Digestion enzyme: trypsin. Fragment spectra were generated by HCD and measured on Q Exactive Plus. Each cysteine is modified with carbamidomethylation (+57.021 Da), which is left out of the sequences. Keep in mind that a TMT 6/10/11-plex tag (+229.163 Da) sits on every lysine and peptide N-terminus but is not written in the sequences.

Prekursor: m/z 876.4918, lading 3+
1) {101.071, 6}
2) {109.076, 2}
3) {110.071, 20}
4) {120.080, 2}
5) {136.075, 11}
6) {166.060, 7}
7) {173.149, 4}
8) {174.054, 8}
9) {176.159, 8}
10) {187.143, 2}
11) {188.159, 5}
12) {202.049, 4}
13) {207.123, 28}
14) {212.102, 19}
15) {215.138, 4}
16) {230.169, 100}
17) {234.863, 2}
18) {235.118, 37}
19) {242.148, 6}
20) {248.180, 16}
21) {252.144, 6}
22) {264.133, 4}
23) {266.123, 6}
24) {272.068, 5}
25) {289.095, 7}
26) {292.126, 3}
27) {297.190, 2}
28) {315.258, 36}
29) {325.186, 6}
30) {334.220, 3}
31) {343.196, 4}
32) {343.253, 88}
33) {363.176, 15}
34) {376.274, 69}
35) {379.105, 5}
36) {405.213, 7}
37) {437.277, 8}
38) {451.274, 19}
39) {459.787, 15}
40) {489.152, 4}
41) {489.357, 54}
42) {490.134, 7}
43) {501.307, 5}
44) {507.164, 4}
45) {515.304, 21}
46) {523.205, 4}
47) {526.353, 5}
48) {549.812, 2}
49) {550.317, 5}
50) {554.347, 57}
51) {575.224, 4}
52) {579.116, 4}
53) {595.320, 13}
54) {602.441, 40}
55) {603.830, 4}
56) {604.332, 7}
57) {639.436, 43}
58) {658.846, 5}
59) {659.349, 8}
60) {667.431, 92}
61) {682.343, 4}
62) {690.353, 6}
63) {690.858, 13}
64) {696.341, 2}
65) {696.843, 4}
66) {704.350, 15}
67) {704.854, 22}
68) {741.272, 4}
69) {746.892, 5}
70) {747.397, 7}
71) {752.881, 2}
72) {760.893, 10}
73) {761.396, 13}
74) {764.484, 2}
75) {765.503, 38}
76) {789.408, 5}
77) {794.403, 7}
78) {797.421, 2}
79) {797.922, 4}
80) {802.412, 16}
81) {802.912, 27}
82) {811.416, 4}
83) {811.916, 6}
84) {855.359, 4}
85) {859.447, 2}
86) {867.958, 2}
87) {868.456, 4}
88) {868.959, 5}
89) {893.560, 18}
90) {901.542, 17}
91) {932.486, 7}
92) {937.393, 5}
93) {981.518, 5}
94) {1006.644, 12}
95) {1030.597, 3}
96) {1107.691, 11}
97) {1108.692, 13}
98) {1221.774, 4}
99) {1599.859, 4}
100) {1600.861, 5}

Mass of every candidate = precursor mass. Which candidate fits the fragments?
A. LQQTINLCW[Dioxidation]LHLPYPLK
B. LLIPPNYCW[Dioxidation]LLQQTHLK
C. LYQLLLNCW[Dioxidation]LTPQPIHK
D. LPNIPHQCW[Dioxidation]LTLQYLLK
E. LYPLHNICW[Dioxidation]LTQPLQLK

D, peptide LPNIPHQCW[Dioxidation]LTLQYLLK. A count of matched b and y ions gives 3 for A, 4 for B, 2 for C, 19 for D and 3 for E.

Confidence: 0.90
Peaks accounted for: Imm-Q = 101.071 | Imm-H = 110.071 | Imm-Y = 136.075 | LT-CO internal = 187.143 | PH-CO internal = 207.123 | PN internal = 212.102 | LT internal = 215.138 | cleaved tag = 230.169 | PH internal = 235.118 | LQ internal = 242.148 | QY-CO internal = 264.133 | HQ internal = 266.123 | QC internal = 289.095 | QY internal = 292.126 | a1 = 315.258 | PNI internal = 325.186 | TLQ internal = 343.196 | b1 = 343.253 | PHQ internal = 363.176 | y1 = 376.274 | CW[Dioxidation] internal = 379.105 | LQY internal = 405.213 | b6^2+ = 451.274 | y2 = 489.357 | QCW[Dioxidation] internal = 507.164 | b7^2+ = 515.304 | PHQC internal = 523.205 | a3 = 526.353 | b3 = 554.347 | b8^2+ = 595.320 | y3 = 602.441 | a4 = 639.436 | b4 = 667.431 | b9^2+ = 704.350 | b9^2+ iso1 = 704.854 | PHQCW[Dioxidation] internal = 741.272 | b10^2+ = 760.893 | b10^2+ iso1 = 761.396 | b5 = 764.484 | y4 = 765.503 | b11-H2O^2+ = 802.412 | b11-H2O^2+ iso1 = 802.912 | b11^2+ = 811.416 | b11^2+ iso1 = 811.916 | b12-NH3^2+ = 859.447 | b12^2+ = 867.958 | b12^2+ iso1 = 868.456 | b12^2+ iso2 = 868.959 | y5 = 893.560 | b6 = 901.542 | y6 = 1006.644 | y7 = 1107.691 | y7 iso1 = 1108.692